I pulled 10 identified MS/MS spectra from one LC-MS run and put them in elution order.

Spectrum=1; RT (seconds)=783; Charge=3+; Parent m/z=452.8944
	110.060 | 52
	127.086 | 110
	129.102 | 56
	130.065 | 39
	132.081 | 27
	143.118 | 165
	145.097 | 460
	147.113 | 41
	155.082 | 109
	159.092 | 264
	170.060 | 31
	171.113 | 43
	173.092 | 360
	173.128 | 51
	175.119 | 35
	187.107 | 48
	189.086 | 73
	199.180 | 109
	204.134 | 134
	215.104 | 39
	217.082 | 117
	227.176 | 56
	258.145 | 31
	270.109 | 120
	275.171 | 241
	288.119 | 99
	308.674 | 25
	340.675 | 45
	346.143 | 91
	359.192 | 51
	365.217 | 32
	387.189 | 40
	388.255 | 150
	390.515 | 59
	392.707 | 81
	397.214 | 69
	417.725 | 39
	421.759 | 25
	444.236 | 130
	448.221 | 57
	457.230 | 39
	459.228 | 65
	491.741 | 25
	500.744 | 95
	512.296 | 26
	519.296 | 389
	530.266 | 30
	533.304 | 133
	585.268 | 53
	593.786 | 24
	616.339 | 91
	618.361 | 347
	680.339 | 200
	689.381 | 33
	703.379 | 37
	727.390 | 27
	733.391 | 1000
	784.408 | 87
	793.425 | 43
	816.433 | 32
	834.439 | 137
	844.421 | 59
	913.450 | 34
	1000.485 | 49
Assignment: GLWSEGGGTHTVR
Confidence: high, 99%
Competing matches: none in contention
Matched intensity: 16%; Backbone bonds with an ion: 7 of 12
Identified fragments:
- W immonium, 159.092
- a2, 143.118
- y10^2, 500.744
- y8, 784.408
- y8^2, 392.707
- y9-H2O^2, 448.221
- y11-NH3^2, 585.268
- y10, 1000.485
- b2, 171.113
- y9^2, 457.230
- y1, 175.119
- y9, 913.450
- y7, 727.390
- y4, 512.296
- y10-H2O^2, 491.741
- y11^2, 593.786
Looks chimeric with: ATDVMIAGK/2 at m/z 453.24, with y1 147.113, b2 173.092, y2 204.134, y3 275.171, b3 288.119, b4 387.189, y4 388.255, y5 519.296, y7 733.391, y8 834.439

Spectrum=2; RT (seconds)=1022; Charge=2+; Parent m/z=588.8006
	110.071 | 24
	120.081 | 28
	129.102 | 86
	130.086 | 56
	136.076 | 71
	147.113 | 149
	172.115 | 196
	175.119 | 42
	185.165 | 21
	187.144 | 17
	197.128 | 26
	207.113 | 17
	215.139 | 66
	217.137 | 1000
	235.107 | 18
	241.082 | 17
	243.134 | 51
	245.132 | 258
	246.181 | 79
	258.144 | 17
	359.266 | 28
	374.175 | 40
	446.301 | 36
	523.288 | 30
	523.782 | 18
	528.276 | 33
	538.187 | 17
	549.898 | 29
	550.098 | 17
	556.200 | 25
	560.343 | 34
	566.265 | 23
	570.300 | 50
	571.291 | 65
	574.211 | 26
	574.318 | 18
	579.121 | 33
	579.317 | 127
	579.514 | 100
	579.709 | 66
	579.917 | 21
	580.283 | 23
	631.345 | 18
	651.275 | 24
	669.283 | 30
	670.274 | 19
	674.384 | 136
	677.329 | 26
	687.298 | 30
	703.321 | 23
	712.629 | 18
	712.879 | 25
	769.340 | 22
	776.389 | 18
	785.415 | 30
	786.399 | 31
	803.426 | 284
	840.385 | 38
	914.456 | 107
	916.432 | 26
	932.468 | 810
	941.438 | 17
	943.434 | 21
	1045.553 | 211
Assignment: MLEENNSIVK
Confidence: high, 99%
Competing matches: none in contention
Matched intensity: 69%; Backbone bonds with an ion: 9 of 9
Identified fragments:
- a2, 217.137
- y8, 932.468
- y7, 803.426
- b2, 245.132
- y9, 1045.553
- y1, 147.113
- y6, 674.384
- y8-H2O, 914.456
- y1-H2O, 129.102
- y2, 246.181
- internal LE-CO, 215.139
- y1-NH3, 130.086
- internal LE, 243.134
- b3, 374.175
- y4, 446.301
- y5, 560.343
- y7-NH3, 786.399
- y7-H2O, 785.415
- y3, 359.266
- p-NH3^2, 580.283

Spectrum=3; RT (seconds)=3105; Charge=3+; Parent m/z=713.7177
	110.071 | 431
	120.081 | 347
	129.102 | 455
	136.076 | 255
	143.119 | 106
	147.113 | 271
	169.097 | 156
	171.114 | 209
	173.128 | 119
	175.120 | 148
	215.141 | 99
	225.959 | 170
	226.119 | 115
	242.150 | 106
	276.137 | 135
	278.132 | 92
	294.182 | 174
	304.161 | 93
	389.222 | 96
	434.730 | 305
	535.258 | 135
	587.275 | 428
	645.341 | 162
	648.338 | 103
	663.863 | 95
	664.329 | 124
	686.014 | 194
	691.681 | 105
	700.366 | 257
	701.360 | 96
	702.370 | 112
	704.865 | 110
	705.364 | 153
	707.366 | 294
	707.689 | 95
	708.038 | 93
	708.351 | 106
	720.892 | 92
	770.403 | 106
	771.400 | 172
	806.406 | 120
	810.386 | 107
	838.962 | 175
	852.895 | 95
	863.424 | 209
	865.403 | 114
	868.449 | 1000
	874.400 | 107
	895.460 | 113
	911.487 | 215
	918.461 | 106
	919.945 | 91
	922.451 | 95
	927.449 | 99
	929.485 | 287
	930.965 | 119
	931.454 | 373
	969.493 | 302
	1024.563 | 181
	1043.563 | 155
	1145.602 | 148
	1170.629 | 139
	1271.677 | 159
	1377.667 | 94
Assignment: LFAHPLYSIQTPALGPEER
Confidence: fairly high, 90%
Competing matches: none in contention
Matched intensity: 48%; Backbone bonds with an ion: 8 of 18
Identified fragments:
- y8, 868.449
- H immonium, 110.071
- y5, 587.275
- F immonium, 120.081
- y8^2, 434.730
- y9, 969.493
- b8, 929.485
- y6, 700.366
- Y immonium, 136.076
- b8-H2O, 911.487
- internal LG, 171.114
- b9-H2O, 1024.563
- y7, 771.400
- b11, 1271.677
- internal PA, 169.097
- y1, 175.120
- b10, 1170.629
- y16-H2O^2, 895.460
- internal IQ, 242.150
- internal LG-CO, 143.119
- p-NH3^3, 708.038
- y2, 304.161

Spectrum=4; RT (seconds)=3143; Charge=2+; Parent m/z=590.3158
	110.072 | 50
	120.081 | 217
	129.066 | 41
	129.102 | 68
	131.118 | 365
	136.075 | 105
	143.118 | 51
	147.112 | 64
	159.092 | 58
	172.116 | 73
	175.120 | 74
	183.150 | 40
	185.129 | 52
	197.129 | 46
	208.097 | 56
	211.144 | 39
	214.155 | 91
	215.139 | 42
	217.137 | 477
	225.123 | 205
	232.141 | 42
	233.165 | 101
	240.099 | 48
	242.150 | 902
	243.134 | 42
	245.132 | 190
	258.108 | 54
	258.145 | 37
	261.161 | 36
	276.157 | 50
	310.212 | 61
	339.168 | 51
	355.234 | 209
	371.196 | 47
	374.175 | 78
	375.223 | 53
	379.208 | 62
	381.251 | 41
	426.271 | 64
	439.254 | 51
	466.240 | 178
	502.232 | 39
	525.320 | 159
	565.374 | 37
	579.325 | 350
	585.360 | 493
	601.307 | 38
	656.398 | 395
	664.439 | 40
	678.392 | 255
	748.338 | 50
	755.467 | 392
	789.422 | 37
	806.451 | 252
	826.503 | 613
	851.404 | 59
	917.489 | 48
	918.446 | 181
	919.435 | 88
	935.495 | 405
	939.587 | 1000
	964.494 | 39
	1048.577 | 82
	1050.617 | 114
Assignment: MLEQVLSFGR
Confidence: high, 99%
Competing matches: none in contention
Matched intensity: 29%; Backbone bonds with an ion: 9 of 9
Identified fragments:
- a2, 217.137
- y8, 935.495
- y5, 579.325
- y6, 678.392
- y7, 806.451
- F immonium, 120.081
- b2, 245.132
- y4, 466.240
- y9, 1048.577
- b3, 374.175
- y1, 175.120
- y3, 379.208
- y8-H2O, 917.489
- y2, 232.141
- b4, 502.232
- b5, 601.307
- y7-NH3, 789.422
Looks chimeric with: LQLAVAPLVEK/2 at m/z 590.87, with y1 147.112, b2 242.150, y2 276.157, b3 355.234, y3 375.223, b4 426.271, y5 585.360, y6 656.398, y7 755.467, y8 826.503, y9 939.587

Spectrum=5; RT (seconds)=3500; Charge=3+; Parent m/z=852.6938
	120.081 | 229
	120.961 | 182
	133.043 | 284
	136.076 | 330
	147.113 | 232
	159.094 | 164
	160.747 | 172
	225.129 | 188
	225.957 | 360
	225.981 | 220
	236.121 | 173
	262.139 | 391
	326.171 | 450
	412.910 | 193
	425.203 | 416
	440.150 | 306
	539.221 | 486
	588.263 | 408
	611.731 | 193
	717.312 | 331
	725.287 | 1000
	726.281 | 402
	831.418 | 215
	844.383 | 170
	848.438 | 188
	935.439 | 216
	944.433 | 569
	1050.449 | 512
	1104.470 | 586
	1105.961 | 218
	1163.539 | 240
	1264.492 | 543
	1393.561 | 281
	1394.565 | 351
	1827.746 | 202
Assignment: YM(ox)EVADPLDIEC(cam)C(cam)GGLEYYDK
Confidence: high, 99%
Competing matches: none in contention
Matched intensity: 68%; Backbone bonds with an ion: 13 of 20
Identified fragments:
- b6, 725.287
- y9, 1104.470
- y8, 944.433
- y10, 1264.492
- b9, 1050.449
- b4, 539.221
- internal DPL, 326.171
- y3, 425.203
- y4, 588.263
- y2, 262.139
- y11 iso1, 1394.565
- y5, 717.312
- Y immonium, 136.076
- b3, 440.150
- C(cam) immonium, 133.043
- y11, 1393.561
- b10, 1163.539
- y1, 147.113

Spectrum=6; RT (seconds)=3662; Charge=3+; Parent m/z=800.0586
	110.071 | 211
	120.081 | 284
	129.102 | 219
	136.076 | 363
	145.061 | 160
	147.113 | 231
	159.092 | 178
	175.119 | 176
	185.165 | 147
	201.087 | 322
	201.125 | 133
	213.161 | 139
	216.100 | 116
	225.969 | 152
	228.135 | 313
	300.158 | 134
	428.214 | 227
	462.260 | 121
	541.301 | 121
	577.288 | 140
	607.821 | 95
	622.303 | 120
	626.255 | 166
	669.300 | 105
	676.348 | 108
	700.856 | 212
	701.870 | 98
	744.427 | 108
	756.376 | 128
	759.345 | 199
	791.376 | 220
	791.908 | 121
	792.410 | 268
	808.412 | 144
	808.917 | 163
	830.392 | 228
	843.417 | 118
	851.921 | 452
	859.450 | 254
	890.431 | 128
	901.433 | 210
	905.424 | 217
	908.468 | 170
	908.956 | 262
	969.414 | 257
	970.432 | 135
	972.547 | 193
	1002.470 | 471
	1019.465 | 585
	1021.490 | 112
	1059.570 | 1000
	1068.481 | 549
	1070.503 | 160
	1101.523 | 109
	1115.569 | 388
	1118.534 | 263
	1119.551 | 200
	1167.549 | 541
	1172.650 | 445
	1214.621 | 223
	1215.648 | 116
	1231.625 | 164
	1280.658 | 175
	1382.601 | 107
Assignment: TTYGHFFDVVLVNNDVDESVK
Confidence: high, 99%
Competing matches: none in contention
Matched intensity: 31%; Backbone bonds with an ion: 11 of 20
Identified fragments:
- y9, 1019.465
- b9, 1068.481
- b10, 1167.549
- Y immonium, 136.076
- F immonium, 120.081
- y10, 1118.534
- b8, 969.414
- y1, 147.113
- y7, 791.376
- y1-H2O, 129.102
- y8, 905.424
- H immonium, 110.071
- y11, 1231.625
- y5, 577.288
- y4, 462.260
- y6, 676.348
Looks chimeric with: AEVQISIDANEAIVK/2 at m/z 800.44, with b2 201.087, b3 300.158, b4 428.214, b5 541.301, y7 744.427, y8 859.450, y10 1059.570, y11 1172.650

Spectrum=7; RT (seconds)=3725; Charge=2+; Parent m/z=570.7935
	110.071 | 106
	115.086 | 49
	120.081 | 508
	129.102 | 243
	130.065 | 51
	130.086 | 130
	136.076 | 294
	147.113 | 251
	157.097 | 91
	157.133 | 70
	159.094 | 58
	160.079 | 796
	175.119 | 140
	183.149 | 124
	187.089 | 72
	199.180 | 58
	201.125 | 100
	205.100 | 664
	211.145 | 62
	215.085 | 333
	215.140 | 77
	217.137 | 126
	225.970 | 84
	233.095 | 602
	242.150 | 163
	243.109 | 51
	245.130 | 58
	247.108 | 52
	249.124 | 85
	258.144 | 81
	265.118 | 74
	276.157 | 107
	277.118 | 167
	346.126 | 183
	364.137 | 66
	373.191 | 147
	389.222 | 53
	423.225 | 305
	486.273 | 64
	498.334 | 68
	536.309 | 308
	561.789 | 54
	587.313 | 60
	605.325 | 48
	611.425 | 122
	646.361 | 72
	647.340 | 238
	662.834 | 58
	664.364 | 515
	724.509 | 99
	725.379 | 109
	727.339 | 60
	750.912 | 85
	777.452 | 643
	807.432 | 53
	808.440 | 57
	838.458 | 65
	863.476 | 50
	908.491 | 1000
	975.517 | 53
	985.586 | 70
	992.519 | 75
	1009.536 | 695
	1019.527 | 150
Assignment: MTMLQLFEK
Confidence: high, 99%
Competing matches: none in contention
Matched intensity: 69%; Backbone bonds with an ion: 8 of 8
Identified fragments:
- y7, 908.491
- y8, 1009.536
- a2, 205.100
- y6, 777.452
- b2, 233.095
- y5, 664.364
- F immonium, 120.081
- b2-H2O, 215.085
- y4, 536.309
- y3, 423.225
- y1, 147.113
- y1-H2O, 129.102
- y5-NH3, 647.340
- b3-H2O, 346.126
- internal FE, 277.118
- internal LQ, 242.150
- internal MLQ, 373.191
- y1-NH3, 130.086
- internal ML-CO, 217.137
- y2, 276.157
- internal FE-CO, 249.124
- y2-H2O, 258.144
- y8-NH3, 992.519
- y5-H2O, 646.361
- b3, 364.137
- internal MLQL, 486.273
- internal ML, 245.130
- p-H2O^2, 561.789
- y6^2, 389.222

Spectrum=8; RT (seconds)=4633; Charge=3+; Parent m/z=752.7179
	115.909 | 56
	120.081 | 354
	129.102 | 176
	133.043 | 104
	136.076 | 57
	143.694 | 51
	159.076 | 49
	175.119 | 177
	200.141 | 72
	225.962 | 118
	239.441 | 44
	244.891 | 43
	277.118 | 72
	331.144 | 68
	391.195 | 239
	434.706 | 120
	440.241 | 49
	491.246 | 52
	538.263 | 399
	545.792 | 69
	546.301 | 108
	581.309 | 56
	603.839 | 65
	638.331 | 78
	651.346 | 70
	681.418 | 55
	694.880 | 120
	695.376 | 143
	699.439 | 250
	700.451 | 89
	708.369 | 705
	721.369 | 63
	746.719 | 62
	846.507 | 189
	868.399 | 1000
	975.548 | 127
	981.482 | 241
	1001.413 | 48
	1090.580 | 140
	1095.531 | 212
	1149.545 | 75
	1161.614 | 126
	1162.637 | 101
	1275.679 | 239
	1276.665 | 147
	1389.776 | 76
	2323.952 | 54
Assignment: KLGLSSLFEDANLC(cam)GLFSER
Confidence: high, 99%
Competing matches: none in contention
Matched intensity: 75%; Backbone bonds with an ion: 12 of 19
Identified fragments:
- y7, 868.399
- y6, 708.369
- y4, 538.263
- F immonium, 120.081
- b7, 699.439
- y8, 981.482
- y3, 391.195
- y9, 1095.531
- b8, 846.507
- y1, 175.119
- b13^2 iso1, 695.376
- b10, 1090.580
- b9, 975.548
- b11, 1161.614
- b13^2, 694.880
- y7^2, 434.706
- C(cam) immonium, 133.043
- b12^2, 638.331
- y10-NH3, 1149.545
- internal FE, 277.118
- y5, 651.346
- b10^2, 545.792
- internal LC(cam)G, 331.144
- p-H2O^3, 746.719
- b11^2, 581.309
- y8^2, 491.246

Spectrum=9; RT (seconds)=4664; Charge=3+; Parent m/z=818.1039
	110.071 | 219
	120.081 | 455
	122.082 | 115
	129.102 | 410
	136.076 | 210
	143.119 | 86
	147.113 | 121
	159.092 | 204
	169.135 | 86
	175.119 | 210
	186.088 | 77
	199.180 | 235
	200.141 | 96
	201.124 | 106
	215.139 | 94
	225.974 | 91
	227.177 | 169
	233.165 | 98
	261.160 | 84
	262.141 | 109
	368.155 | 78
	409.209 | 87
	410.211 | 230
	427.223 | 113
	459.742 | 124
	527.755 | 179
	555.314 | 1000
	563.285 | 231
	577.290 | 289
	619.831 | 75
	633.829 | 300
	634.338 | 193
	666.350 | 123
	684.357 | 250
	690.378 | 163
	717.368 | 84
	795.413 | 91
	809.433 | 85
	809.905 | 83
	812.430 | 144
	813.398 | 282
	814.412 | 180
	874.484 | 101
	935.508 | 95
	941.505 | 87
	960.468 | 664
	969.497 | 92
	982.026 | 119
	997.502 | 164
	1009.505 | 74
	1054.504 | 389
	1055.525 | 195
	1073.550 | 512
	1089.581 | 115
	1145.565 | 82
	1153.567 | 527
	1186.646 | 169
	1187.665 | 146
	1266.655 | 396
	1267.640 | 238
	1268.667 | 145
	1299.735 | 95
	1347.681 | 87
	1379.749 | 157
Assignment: FHGILDQGEGVLIIFEEPPVDK
Confidence: fairly high, 90%
Competing matches: none in contention
Matched intensity: 64%; Backbone bonds with an ion: 10 of 21; Source protein: Proteasome 26S subunit, non-ATPase 11b (psmd11b, A0A8D3EBU8); Protein's organism: Scophthalmus maximus
Identified fragments:
- y5, 555.314
- y8, 960.468
- b11, 1153.567
- y9, 1073.550
- F immonium, 120.081
- y1-H2O, 129.102
- b12, 1266.655
- b10, 1054.504
- b12^2, 633.829
- b11^2, 577.290
- y7, 813.398
- y6, 684.357
- internal IL-CO, 199.180
- H immonium, 110.071
- y9-H2O, 1055.525
- b10^2, 527.755
- internal IL, 227.177
- y10, 1186.646
- b13^2, 690.378
- b13, 1379.749
- p-NH3^3, 812.430
- y6-H2O, 666.350
- y1, 147.113
- y2, 262.141
- internal IF-CO, 233.165
- y11, 1299.735
- internal PPVD, 409.209
- internal IF, 261.160
- internal QG, 186.088

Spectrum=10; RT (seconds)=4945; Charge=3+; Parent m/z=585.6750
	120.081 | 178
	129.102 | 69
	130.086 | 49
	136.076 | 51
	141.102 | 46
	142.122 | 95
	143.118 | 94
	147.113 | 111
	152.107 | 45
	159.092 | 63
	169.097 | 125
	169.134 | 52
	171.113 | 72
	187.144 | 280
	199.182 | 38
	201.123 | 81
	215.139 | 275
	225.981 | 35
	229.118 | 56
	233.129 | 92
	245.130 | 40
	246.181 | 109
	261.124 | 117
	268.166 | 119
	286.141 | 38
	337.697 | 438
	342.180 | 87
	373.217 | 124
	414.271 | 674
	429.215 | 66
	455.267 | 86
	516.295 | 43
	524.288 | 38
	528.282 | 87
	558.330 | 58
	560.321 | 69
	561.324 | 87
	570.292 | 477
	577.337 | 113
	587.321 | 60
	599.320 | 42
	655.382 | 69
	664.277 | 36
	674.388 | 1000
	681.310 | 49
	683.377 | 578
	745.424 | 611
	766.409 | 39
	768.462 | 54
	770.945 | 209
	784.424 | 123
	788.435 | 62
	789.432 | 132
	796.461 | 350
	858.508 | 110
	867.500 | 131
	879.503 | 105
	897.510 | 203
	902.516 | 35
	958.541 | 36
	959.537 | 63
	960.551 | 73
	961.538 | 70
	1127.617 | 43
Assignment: LTPPFLDLIAPYPAVK
Confidence: high, 99%
Competing matches: none in contention
Matched intensity: 78%; Backbone bonds with an ion: 9 of 15
Identified fragments:
- y6, 674.388
- y4, 414.271
- y7, 745.424
- internal PPFLDL, 683.377
- internal PPFLD, 570.292
- y6^2, 337.697
- a2, 187.144
- b2, 215.139
- y14^2, 770.945
- b8, 897.510
- F immonium, 120.081
- internal AP, 169.097
- y7^2, 373.217
- b7, 784.424
- internal PAV, 268.166
- internal PY, 261.124
- y5, 577.337
- y1, 147.113
- y8, 858.508
- y2, 246.181
- b8-H2O, 879.503
- internal AV-CO, 143.118
- internal PY-CO, 233.129
- internal PPF, 342.180
- internal PYPAV, 528.282
- internal PPFL, 455.267
- internal LD-CO, 201.123
- internal AV, 171.113
- y1-H2O, 129.102
- internal APYP, 429.215
- internal LD, 229.118
- Y immonium, 136.076
- y1-NH3, 130.086
- internal AP-CO, 141.102
- internal PF, 245.130
- b7-H2O, 766.409

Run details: The sample under study is from Scophthalmus maximus. Enzyme used for proteolysis: trypsin. Instrument = Q Exactive HF; fragmentation = HCD.